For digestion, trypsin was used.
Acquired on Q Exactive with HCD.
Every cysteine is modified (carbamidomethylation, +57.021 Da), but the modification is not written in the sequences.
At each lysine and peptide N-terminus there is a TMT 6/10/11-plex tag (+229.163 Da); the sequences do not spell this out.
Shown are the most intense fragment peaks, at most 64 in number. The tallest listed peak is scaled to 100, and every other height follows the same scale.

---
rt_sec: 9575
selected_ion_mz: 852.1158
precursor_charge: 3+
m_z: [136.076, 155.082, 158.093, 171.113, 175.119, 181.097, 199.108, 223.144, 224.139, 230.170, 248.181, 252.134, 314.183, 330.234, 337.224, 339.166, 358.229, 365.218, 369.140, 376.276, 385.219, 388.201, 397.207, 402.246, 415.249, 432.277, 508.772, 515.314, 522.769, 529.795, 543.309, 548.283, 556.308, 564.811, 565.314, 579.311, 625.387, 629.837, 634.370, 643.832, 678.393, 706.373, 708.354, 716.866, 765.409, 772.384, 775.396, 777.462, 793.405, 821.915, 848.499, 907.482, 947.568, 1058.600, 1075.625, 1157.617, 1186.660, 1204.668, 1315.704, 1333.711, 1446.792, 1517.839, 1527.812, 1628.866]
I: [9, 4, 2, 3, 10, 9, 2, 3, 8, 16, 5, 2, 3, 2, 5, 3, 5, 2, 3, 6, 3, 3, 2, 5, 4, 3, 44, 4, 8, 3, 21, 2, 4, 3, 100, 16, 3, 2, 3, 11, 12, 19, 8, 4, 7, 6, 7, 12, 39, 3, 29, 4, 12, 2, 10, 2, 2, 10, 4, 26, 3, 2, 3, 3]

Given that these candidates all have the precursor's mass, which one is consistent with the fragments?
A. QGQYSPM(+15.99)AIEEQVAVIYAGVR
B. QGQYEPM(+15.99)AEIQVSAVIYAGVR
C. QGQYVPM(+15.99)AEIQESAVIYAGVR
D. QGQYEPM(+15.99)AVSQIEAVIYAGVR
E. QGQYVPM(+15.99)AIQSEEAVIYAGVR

A
How many b and y ions match? 17 for A, 10 for B, 10 for C, 10 for D and 10 for E.

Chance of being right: 90%
Annotation:
| m/z | ion |
|---|---|
| 565.314 | y5 |
| 793.405 | b5 |
| 848.499 | y8 |
| 1333.711 | y12 |
| 543.309 | b3 |
| 706.373 | b4 |
| 230.170 | intact tag |
| 947.568 | y9 |
| 777.462 | y7 |
| 678.393 | y6 |
| 1075.625 | y10 |
| 175.119 | y1 |
| 1204.668 | y11 |
| 136.076 | immonium Y |
| 775.396 | b5-H2O |
| 765.409 | a5 |
| 358.229 | b1 |
| 402.246 | y4 |
| 1315.704 | y12-H2O |
| 515.314 | a3 |
| 415.249 | b2 |
| 314.183 | y3-NH3 |
| 1446.792 | y13 |
| 385.219 | y4-NH3 |
| 171.113 | int VA |
| 1157.617 | b9-CH4SO |
| 330.234 | a1 |
| 1517.839 | y14 |
| 158.093 | y1-NH3 |
| 1058.600 | y10-NH3 |
| 548.283 | y5-NH3 |
| 1186.660 | y11-H2O |